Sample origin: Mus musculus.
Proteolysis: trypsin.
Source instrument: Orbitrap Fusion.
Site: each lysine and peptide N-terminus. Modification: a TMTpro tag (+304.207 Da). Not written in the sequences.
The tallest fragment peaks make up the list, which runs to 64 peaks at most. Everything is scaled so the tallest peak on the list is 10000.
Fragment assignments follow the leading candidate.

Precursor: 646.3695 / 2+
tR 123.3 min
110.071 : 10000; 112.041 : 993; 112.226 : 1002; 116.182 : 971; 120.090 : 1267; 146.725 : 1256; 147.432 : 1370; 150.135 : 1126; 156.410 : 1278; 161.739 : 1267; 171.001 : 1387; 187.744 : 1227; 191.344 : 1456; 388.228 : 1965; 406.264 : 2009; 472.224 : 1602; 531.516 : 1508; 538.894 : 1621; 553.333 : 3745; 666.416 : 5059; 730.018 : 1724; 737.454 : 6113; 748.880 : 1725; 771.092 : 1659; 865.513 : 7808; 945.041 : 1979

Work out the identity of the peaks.
b1 +T = 406.26; b2 +F = 553.33; b3 +L = 666.42; b4 +A = 737.45; b5 +Q = 865.51; imm H = 110.07

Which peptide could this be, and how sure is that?
1. TFLAQHASL | 95%

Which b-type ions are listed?
b1, b2, b3, b4 and b5.